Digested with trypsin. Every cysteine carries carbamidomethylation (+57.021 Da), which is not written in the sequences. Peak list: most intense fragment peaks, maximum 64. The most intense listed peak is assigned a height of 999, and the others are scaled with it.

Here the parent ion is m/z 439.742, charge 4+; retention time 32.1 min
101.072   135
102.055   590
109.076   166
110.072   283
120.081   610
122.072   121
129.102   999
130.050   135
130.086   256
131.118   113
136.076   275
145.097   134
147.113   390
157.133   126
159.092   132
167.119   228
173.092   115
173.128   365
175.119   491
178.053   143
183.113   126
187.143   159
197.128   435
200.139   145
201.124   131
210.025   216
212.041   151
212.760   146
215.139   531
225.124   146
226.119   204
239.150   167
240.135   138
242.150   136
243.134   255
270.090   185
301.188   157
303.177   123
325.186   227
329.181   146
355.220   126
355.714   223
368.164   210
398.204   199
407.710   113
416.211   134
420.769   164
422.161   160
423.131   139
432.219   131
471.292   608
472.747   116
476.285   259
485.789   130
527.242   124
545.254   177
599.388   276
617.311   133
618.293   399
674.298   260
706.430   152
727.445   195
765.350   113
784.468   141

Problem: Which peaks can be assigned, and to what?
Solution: 147.11 is y1 +K, 471.29 is y4 +PQV, 599.39 is y5 +K, 727.45 is y6 +Q, 420.77 is y7++ +I, 200.14 is b2 +KA, 329.18 is b3 +E, 416.21 is b4 +S, 545.25 is b5 +E, 674.30 is b6 +E, 129.10 is y1-H2O, 130.09 is y1-NH3, 355.71 is y6-NH3++, 476.29 is y8-H2O++, 183.11 is b2-NH3, 398.20 is b4-H2O, 527.24 is b5-H2O, 301.19 is a3, 325.19 is int. PQV, 101.07 is imm Q, 102.06 is imm E

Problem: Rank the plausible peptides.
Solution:
#1 KAESEELEIQKPQVK (confidence 99%)

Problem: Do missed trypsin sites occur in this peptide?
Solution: The enzyme failed to cut after K1, giving a count of 1.

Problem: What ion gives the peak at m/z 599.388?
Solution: The m/z 599.388 peak is y5, meaning the last 5 residues (KPQVK), charge 1+.

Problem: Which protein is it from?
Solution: SRC kinase signaling inhibitor 1 (Srcin1, Q9QXY2, Rattus norvegicus), residues 1074 to 1088.